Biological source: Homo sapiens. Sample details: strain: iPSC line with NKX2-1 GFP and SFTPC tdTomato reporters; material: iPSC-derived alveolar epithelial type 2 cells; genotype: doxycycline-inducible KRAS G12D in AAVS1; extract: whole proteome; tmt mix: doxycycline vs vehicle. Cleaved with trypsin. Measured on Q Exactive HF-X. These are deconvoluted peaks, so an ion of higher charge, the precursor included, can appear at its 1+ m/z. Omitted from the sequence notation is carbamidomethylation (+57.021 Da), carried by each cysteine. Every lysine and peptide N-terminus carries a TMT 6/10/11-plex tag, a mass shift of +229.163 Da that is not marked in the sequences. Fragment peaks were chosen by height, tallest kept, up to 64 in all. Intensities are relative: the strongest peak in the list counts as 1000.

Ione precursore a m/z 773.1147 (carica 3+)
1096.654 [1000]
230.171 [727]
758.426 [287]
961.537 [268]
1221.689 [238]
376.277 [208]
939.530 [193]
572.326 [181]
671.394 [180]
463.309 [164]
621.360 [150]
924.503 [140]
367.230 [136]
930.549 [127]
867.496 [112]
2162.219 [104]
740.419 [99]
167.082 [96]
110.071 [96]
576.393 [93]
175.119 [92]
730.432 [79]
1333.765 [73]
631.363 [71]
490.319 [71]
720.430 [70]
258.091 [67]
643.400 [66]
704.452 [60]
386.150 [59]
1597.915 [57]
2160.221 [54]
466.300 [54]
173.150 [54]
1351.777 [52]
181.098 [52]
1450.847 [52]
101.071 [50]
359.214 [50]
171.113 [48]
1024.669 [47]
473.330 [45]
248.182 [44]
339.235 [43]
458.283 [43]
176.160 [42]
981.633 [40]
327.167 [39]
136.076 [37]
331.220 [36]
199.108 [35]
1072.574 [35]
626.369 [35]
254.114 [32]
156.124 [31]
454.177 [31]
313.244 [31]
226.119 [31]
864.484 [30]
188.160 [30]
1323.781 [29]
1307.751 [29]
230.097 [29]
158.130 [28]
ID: HVGKTDPGTVFVMNK
Confidence in the match: near certain
Not ruled out: none found
Chemical formula: C96[13C]12H176N23[15N]3O27S | Share of listed intensity explained: 52% | Backbone bonds with an ion: 10 of 14 | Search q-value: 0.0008 | From protein: Large ribosomal subunit protein mL39 (MRPL39, Q9NYK5) | Protein positions: 69-83 | Organism: Homo sapiens | Measured neutral mass: 2316.322 Da | Order not fixed by the main ion series: G3-T5, P7-T9
Fragment annotation: 110.071 is imm(H) | 230.171 is cleaved tag | 339.235 is a_1 | 367.230 is b_1 | 376.277 is y_1 | 466.300 is b_2 | 490.319 is y_2 | 621.360 is y_3 | 631.363 is internal GKTD | 671.394 is internal KTDP | 720.430 is y_4 | 867.496 is y_5 | 981.633 is b_5 | 1096.654 is b_6 | 1221.689 is y_9 | 1323.781 is a_9 | 1333.765 is b_9-H2O | 1351.777 is b_9 | 1450.847 is b_10 | 1597.915 is b_11